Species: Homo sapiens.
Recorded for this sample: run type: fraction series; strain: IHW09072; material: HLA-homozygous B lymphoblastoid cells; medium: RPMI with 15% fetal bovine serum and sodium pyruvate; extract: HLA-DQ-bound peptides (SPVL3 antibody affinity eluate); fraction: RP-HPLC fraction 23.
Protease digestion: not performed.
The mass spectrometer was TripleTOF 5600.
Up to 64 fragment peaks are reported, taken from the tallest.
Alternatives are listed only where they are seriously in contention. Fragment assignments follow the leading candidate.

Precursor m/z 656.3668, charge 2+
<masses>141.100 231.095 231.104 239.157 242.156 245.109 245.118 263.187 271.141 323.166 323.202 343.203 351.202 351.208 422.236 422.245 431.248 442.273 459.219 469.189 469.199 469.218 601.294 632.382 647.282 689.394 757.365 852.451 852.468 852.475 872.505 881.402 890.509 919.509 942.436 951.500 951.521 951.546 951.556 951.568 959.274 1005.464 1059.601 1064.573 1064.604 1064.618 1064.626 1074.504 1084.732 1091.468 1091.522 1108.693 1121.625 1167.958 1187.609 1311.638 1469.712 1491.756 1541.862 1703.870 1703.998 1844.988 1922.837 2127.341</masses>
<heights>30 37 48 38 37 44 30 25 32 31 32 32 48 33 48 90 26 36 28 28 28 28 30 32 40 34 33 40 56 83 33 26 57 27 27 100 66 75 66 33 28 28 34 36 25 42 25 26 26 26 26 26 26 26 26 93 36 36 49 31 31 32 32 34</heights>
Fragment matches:
ion	m/z
b10	951.521
y8	890.509
b9	852.468
b5	422.236
int. PPGV	351.202
b11	1064.618
y2-17	231.095
y4-18	442.273
b8	689.394
y8-18	872.505
y3-18	343.203
b7	632.382
b4	323.166
a2	141.100
Candidate: APPGVPIGYVIQT (prob. 0.99)
Precursor mass error: -3.3 ppm; Intensity explained: 24%; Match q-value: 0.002; Observed mass: 1310.719 Da; Order not fixed by the main ion series: A1-G4, P6-I7, Q12-T13